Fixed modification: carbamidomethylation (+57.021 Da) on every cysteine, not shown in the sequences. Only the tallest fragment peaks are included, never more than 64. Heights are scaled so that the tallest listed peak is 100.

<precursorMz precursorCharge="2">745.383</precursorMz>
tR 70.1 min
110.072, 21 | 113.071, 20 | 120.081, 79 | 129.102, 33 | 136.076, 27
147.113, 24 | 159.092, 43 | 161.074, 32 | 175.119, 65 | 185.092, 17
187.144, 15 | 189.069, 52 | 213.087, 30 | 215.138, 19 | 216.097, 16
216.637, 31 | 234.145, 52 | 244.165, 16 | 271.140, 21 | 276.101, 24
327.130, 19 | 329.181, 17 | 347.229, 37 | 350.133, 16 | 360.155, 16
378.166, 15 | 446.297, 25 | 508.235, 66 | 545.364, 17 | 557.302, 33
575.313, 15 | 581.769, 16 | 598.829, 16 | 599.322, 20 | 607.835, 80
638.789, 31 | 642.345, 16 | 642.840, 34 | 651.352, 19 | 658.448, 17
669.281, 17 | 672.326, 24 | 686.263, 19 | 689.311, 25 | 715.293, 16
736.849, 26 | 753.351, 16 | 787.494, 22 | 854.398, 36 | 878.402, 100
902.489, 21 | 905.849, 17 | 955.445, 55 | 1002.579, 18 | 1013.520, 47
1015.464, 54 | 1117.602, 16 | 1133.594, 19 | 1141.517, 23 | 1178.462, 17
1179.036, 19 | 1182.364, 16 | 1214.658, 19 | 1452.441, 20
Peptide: GMSPDNTEIVVLSK (99%)
Modified residues: none
Calculated monoisotopic mass: 1488.7494 Da
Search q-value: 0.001
Protein match: Cofilin (A0A0F7SWB3)
Cleavage: one end was not made by the enzyme
Annotation:
110.072, 21 none | 113.071, 20 none | 120.081, 79 none | 129.102, 33 y1-H2O | 136.076, 27 none
147.113, 24 y1 | 159.092, 43 none | 161.074, 32 a2 | 175.119, 65 none | 185.092, 17 none
187.144, 15 none | 189.069, 52 b2 | 213.087, 30 none | 215.138, 19 none | 216.097, 16 none
216.637, 31 none | 234.145, 52 y2 | 244.165, 16 none | 271.140, 21 none | 276.101, 24 b3
327.130, 19 int(PDN) | 329.181, 17 none | 347.229, 37 y3 | 350.133, 16 none | 360.155, 16 none
378.166, 15 none | 446.297, 25 y4 | 508.235, 66 none | 545.364, 17 y5 | 557.302, 33 none
575.313, 15 none | 581.769, 16 none | 598.829, 16 y11-H2O^2 | 599.322, 20 y11-NH3^2 | 607.835, 80 y11^2
638.789, 31 none | 642.345, 16 y12-H2O^2 | 642.840, 34 y12-NH3^2 | 651.352, 19 y12^2 | 658.448, 17 y6
669.281, 17 none | 672.326, 24 none | 686.263, 19 none | 689.311, 25 none | 715.293, 16 none
736.849, 26 none | 753.351, 16 none | 787.494, 22 y7 | 854.398, 36 none | 878.402, 100 none
902.489, 21 none | 905.849, 17 none | 955.445, 55 none | 1002.579, 18 y9 | 1013.520, 47 none
1015.464, 54 none | 1117.602, 16 y10 | 1133.594, 19 none | 1141.517, 23 none | 1178.462, 17 none
1179.036, 19 none | 1182.364, 16 none | 1214.658, 19 y11 | 1452.441, 20 none

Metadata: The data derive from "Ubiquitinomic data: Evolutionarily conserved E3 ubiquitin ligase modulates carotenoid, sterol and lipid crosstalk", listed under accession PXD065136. The sample was prepared from Phaffia rhodozyma. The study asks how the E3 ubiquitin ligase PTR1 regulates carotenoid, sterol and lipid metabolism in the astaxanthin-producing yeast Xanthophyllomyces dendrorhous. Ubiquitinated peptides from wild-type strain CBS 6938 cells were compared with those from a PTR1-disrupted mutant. Conditions of this sample: strain: CBS 6938; genotype: wild type; material: cells; time: 12 h culture; extract: K-ε-GG ubiquitin remnant peptide enrichment. The peptides result from digestion with trypsin. MS/MS on Q Exactive HF-X, fragmentation by HCD.